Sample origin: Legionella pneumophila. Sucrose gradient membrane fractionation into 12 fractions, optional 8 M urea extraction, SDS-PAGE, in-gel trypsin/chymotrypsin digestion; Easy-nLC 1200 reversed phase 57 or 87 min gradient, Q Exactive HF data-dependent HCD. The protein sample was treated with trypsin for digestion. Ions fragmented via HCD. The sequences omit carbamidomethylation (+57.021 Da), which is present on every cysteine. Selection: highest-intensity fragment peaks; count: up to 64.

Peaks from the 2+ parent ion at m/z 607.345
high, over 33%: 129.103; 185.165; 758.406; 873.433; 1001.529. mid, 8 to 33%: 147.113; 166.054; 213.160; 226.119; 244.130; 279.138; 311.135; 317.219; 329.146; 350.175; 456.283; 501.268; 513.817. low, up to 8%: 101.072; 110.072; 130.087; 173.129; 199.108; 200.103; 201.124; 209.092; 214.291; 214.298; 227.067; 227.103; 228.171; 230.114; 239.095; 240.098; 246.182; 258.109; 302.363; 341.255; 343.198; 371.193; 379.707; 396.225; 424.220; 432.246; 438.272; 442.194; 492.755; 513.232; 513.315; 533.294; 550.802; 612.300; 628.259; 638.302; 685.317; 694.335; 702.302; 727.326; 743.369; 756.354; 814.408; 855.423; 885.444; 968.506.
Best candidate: LVKDPQTDAVK
Confidence: very high
Modified residues: none
Matched intensity: 73%
Backbone bonds with an ion: 9 of 10
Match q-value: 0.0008
Precursor neutral mass: 1212.675 Da
Order not shown by the fragments: P5-Q6
Peak labels: 101.072 -> imm Q; 129.103 -> y1-H2O; 130.087 -> y1-NH3; 147.113 -> y1; 185.165 -> a2; 213.160 -> b2; 226.119 -> int(PQ); 228.171 -> y2-H2O; 230.114 -> int(QT); 244.130 -> int(KD); 246.182 -> y2; 317.219 -> y3; 341.255 -> b3; 343.198 -> int(VKD); 371.193 -> y7-NH3++; 379.707 -> y7++; 432.246 -> y4; 438.272 -> b4-H2O; 442.194 -> int(DPQT); 456.283 -> b4; 492.755 -> y9-NH3++; 501.268 -> y9++; 513.232 -> int(PQTDA); 533.294 -> y5; 550.802 -> y10++; 612.300 -> int(PQTDAV); 758.406 -> y7; 855.423 -> y8-H2O; 873.433 -> y8; 968.506 -> b9; 1001.529 -> y9